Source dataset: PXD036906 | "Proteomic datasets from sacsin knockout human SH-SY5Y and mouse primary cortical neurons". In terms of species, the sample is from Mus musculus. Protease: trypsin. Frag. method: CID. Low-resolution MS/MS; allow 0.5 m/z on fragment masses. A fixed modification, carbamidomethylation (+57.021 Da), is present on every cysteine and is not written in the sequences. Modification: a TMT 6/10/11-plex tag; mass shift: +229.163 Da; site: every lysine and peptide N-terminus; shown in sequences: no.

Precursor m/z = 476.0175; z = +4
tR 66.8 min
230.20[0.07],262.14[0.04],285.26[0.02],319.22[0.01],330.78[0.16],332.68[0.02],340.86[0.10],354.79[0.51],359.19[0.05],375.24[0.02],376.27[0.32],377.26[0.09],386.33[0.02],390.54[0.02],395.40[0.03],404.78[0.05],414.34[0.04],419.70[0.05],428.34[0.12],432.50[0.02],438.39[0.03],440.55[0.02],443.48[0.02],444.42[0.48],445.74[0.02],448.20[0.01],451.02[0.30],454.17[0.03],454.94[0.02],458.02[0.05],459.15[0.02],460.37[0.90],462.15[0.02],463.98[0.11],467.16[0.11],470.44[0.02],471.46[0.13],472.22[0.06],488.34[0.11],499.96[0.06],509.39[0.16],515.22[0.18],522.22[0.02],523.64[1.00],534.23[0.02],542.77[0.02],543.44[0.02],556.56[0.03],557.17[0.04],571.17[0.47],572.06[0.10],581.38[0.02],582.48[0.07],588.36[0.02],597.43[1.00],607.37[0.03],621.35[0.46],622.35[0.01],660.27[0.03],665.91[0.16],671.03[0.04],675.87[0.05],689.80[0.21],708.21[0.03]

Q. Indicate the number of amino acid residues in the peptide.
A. A total of 11 residues.

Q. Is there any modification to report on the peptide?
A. None.

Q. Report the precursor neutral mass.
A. In daltons, 1900.041, from (m/z − 1.00728) × 4.

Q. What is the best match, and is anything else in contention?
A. {"ELVHFAWEHFK": 0.99}

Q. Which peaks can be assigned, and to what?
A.
y3 2+: 330.78
b4 2+: 354.79
y1: 376.27
y1 iso1: 377.26
b5 2+: 428.34
y8 3+ or a2: 444.42
b9 3+: 460.37
b6 2+: 463.98
y5 2+: 488.34
y6 2+: 523.64
b3: 571.17
b3 iso1: 572.06
y7 2+: 597.43
b8 2+: 621.35
y3: 660.27
y8 2+: 665.91
b9 2+: 689.80

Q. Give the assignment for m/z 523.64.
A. That's y6 2+ at m/z 523.64, in other words the last 6 residues (AWEHFK), charge 2+.

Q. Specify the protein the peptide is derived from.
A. Opioid growth factor receptor (Ogfr, Q99PG2), residues 259 to 269.

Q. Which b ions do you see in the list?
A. b3, b4, b5, b6, b8 and b9.

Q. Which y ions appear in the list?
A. y1, y3, y5, y6, y7 and y8.